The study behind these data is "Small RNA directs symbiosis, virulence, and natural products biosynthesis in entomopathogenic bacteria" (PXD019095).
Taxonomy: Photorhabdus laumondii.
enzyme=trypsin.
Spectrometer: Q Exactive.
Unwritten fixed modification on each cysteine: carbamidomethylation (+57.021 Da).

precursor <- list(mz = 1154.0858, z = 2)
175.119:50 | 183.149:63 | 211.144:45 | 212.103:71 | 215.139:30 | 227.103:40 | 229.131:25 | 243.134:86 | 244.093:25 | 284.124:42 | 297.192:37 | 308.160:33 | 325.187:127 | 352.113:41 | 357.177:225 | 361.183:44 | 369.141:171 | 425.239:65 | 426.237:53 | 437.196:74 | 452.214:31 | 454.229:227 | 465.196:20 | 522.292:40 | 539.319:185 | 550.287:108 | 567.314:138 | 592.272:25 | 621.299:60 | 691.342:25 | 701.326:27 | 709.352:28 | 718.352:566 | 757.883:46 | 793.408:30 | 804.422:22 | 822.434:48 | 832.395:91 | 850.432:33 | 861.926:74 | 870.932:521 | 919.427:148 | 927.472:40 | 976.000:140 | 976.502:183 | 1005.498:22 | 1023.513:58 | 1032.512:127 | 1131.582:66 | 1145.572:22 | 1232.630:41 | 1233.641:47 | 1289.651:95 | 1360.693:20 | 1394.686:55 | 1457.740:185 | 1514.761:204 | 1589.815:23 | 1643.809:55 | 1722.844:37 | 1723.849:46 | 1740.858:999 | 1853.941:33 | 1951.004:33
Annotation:
mz,ion
175.119,y(1)+
361.183,y(3)+
621.299,y(5)+
718.352,y(6)+
832.395,y(7)+
919.427,y(8)+
1032.512,y(9)+
1131.582,y(10)+
1232.630,y(11)+
1289.651,y(12)+
1360.693,y(13)+
1457.740,y(14)+
1514.761,y(15)+
757.883,y(15)++
1643.809,y(16)+
1740.858,y(17)+
870.932,y(17)++
1853.941,y(18)+
927.472,y(18)++
1951.004,y(19)+
976.000,y(19)++
243.134,b(2)+
357.177,b(3)+
454.229,b(4)+
567.314,b(5)+
793.408,b(7)+
850.432,b(8)+
1589.815,b(16)+
701.326,y(6)-NH3+
1722.844,y(17)-H2O+
861.926,y(17)-H2O++
550.287,b(5)-NH3+
215.139,a(2)+
426.237,a(4)+
539.319,a(5)+
822.434,a(8)+
1145.572,precursor-NH3++
183.149,internal-PL-CO
211.144,internal-PL
212.103,internal-NP
227.103,internal-PE
244.093,internal-EN
284.124,internal-PEG
325.187,internal-NPL
452.214,internal-PEGPA
976.502,y(19)++ M+1
1233.641,y(11)+ M+1
1723.849,y(17)-H2O+ M+1
Best hit: LENPLPEGPAGTVLSNPPYGER
How sure: almost certain
Other possibilities: nothing close
Molecular formula: C102H159N27O34; Monoisotopic mass: 2306.1543 Da; Backbone bonds with an ion: 18 of 21; Neutral mass: 2306.157 Da; Residues the ladder does not order: L1-E2, P18-Y19, G20-E21